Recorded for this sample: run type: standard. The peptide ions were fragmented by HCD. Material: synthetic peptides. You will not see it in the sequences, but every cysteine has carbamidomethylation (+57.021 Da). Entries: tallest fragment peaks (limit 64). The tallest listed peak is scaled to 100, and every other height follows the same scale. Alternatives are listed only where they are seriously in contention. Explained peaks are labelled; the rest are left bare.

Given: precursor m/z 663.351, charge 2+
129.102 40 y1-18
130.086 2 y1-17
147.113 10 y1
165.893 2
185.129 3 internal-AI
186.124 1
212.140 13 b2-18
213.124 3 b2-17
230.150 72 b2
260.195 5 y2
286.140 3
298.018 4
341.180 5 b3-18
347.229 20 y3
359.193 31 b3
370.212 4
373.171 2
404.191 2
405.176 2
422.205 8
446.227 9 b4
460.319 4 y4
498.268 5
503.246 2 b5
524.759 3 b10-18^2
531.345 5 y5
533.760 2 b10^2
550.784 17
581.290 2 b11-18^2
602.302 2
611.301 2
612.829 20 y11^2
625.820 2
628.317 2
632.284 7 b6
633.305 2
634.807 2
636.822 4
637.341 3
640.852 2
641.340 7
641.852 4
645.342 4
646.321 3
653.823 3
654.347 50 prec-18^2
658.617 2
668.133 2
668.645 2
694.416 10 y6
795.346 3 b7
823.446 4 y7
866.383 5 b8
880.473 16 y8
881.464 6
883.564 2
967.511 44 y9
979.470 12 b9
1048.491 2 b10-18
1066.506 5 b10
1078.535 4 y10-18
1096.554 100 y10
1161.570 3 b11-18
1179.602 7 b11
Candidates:
#1 TKESGEYAISIK	99%
Modifications: none
Calculated monoisotopic mass: 1324.6874 Da
Neutral mass: 1324.687 Da